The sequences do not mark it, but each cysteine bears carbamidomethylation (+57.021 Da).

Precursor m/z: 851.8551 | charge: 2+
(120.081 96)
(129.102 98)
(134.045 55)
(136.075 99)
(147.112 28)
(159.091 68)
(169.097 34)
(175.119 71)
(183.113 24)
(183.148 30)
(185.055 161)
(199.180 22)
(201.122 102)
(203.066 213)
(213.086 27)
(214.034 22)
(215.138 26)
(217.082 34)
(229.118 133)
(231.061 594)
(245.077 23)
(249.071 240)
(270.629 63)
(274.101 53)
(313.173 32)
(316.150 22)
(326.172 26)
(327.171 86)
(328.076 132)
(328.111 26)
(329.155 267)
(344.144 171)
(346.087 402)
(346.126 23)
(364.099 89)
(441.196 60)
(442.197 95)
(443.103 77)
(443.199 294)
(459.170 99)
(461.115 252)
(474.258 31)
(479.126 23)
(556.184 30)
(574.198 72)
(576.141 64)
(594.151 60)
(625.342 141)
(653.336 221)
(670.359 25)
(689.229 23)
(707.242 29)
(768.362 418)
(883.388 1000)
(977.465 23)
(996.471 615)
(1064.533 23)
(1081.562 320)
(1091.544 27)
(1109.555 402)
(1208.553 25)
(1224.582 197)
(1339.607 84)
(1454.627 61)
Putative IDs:
1. RGDNPLDDLLDDDDD	secure
Modifications: none; Matched intensity: 78%; Source protein: EF-hand domain-containing protein (PANT1444_LOCUS20961, A0A7S0I581); Position in protein: 169-183; Precursor neutral mass: 1701.696 Da; Residues the ladder does not order: R1-D3, P5-L6
Fragment annotation: y1 134.045 | y2 249.071 | y3 364.099 | y4 479.126 | y5 594.151 | b3 329.155 | b4 443.199 | b6 653.336 | b7 768.362 | b8 883.388 | b8++ 442.197 | b9 996.471 | b10 1109.555 | b11 1224.582 | b12 1339.607 | b13 1454.627 | y2-H2O 231.061 | y3-H2O 346.087 | y4-H2O 461.115 | y5-H2O 576.141 | y6-H2O 689.229 | b10-H2O 1091.544 | a6 625.342 | a10 1081.562 | int. LD-CO 201.122 | int. LD 229.118 | int. PLD 326.172 | int. LDD 344.144 | int. PLDD 441.196 | int. LDDD 459.170

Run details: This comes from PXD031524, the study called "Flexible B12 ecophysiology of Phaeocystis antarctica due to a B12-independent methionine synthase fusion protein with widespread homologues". Sample from Phaeocystis antarctica. The proteins were cleaved with trypsin. The mass spectrometer was Q Exactive.